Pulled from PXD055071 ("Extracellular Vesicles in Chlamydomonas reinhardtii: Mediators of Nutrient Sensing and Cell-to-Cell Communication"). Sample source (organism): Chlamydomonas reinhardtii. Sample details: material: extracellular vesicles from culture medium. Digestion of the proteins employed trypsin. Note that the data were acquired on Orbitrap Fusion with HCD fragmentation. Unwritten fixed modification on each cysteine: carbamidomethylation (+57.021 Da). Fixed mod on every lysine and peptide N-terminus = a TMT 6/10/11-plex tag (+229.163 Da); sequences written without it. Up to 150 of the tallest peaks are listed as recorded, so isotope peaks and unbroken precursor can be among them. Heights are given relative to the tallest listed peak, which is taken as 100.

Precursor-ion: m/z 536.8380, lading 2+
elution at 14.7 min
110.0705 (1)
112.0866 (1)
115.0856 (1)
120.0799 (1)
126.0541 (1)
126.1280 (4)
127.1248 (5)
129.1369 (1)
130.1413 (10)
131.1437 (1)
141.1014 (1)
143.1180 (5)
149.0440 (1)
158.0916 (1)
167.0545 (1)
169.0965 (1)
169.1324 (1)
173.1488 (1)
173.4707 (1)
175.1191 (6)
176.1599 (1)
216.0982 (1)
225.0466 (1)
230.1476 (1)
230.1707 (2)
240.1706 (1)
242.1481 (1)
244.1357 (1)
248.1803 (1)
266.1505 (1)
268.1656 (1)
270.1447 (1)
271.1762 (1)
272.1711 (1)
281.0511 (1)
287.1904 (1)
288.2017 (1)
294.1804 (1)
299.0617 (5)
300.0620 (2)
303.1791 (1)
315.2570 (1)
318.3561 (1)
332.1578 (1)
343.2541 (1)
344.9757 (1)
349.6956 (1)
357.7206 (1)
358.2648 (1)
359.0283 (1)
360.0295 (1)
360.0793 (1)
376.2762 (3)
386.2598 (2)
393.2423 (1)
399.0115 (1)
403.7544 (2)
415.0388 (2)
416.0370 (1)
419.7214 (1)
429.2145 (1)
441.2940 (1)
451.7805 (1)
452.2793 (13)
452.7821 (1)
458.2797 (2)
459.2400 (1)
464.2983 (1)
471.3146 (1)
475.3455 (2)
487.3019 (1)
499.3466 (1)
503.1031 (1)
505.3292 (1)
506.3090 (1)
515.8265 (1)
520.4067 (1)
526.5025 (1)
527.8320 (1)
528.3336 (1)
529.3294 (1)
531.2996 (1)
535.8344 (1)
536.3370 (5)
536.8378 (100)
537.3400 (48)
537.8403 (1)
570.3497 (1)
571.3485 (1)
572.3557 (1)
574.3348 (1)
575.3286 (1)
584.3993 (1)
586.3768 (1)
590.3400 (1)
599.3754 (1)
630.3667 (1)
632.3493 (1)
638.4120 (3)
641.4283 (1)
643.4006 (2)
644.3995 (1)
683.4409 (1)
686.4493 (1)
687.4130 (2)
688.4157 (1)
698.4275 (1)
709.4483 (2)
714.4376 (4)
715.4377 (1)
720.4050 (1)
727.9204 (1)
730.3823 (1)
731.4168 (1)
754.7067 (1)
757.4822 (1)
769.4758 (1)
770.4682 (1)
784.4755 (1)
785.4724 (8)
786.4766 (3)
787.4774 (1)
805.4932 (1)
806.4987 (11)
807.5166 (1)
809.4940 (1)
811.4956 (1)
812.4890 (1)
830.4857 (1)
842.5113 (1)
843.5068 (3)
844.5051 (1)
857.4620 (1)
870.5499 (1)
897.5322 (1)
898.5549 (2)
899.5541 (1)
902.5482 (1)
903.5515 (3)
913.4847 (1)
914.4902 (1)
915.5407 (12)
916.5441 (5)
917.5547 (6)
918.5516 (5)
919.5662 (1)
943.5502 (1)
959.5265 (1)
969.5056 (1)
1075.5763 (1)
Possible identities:
#1 GVISGAAIR - near certain
Modifications: only the fixed ones
Elemental formula: C44[13C]4H86N13[15N]O13
Calculated monoisotopic mass: 1071.6603 Da
Mass error: +1.0 ppm
Intensity explained: 62%
Backbone bonds with an ion: 8 of 8
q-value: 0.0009
What each peak is:
- 112.09: Imm-R-NH3
- 126.13: reporter ion
- 127.12: reporter ion
- 129.14: reporter ion
- 130.14: reporter ion
- 131.14: reporter ion
- 158.09: y_1-NH3
- 175.12: y_1
- 216.10: int SGA
- 230.17: tag ion
- 271.18: y_2-NH3
- 287.19: b_1
- 288.20: y_2
- 358.26: a_2
- 386.26: b_2
- 487.30: y_5
- 499.35: b_3
- 527.83: prec-H2O^2
- 528.33: prec-H2O^2 isotope
- 536.84: prec^2
- 537.34: prec^2 isotope
- 537.84: prec^2 2nd isotope
- 574.33: y_6
- 586.38: b_4
- 643.40: b_5
- 644.40: b_5 isotope
- 687.41: y_7
- 688.42: y_7 isotope
- 714.44: b_6
- 715.44: b_6 isotope
- 757.48: a_7
- 785.47: b_7
- 786.48: b_7 isotope
- 787.48: b_7 2nd isotope
- 898.55: b_8
- 899.55: b_8 isotope